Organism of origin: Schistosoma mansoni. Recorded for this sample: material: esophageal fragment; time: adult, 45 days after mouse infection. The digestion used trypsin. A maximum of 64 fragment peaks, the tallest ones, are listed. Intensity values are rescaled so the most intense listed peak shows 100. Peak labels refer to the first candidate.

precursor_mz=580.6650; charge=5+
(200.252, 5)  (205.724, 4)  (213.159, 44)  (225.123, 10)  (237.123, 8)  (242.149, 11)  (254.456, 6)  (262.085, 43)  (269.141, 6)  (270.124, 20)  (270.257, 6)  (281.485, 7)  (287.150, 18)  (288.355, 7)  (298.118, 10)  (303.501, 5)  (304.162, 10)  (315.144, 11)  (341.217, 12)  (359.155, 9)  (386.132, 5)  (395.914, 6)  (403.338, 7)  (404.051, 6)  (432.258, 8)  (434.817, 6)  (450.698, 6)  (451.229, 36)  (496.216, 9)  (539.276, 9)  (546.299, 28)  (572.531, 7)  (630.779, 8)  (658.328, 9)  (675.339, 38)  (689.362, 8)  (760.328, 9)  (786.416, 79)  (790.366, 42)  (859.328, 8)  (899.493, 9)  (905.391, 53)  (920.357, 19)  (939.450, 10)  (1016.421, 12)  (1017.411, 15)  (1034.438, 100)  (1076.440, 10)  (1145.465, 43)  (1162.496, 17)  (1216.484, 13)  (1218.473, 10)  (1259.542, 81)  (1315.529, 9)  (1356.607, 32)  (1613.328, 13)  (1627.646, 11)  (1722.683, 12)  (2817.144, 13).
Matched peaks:
213.159 b2
242.149 int(IQ)
262.085 int(C(+57.02)T)
287.150 int(QW-CO)
304.162 y2
315.144 int(QW)
341.217 b3
359.155 int(KDD)
432.258 y3
496.216 int(HKDD)
546.299 y4
675.339 y5
790.366 y6
905.391 y7
1016.421 y8-H2O
1017.411 y8-NH3
1034.438 y8
1145.465 y9-NH3
1162.496 y9
1259.542 y10
1356.607 y11
ID: VIQWC(+57.02)TYHKDDPPPQEDDENKER (99%)
PTMs: carbamidomethylation on C5 | Molecular formula: C124H183N35O44S | Calculated mass: 2898.2879 Da | Precursor mass error: +0.3 ppm | Intensity explained: 60% | Bonds covered: 12 of 22 | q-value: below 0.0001 | From protein: S-phase kinase-associated protein 1 (G4VGF4) | Location: 58-80 | Organism: Schistosoma mansoni | Observed mass: 2898.289 Da | Order not shown by the fragments: V1-I2, W4-P12, E22-R23